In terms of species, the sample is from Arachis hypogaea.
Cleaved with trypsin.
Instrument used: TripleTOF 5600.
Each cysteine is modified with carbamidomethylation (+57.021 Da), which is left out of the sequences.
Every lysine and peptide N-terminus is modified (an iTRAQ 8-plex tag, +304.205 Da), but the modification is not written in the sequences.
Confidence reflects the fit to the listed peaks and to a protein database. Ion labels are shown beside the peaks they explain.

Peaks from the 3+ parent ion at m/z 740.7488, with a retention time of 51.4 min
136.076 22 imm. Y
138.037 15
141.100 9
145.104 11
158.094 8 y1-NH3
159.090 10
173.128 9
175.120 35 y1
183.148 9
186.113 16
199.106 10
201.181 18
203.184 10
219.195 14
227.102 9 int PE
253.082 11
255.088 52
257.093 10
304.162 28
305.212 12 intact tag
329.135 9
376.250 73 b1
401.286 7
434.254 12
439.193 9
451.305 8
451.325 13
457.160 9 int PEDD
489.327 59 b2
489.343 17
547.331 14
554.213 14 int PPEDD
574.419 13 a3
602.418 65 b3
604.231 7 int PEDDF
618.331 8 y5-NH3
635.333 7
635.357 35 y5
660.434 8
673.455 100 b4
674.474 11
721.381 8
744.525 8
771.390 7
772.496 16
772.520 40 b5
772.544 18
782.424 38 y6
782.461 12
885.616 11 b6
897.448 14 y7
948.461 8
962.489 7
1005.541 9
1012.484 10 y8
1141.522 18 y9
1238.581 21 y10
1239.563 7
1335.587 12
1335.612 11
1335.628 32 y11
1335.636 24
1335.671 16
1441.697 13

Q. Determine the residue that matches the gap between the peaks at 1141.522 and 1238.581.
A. A gap of 97.059 fits proline (P), residue mass 97.053.

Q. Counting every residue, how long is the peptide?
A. The peptide is 17 residues long.

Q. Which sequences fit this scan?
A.
1. ALLAVLPPEDDFPYTVR (0.99)

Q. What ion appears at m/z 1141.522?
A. Peak m/z 1141.522 -> y9: the last 9 residues (EDDFPYTVR), charge 1+.

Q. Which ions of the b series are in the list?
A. b1, b2, b3, b4, b5 and b6.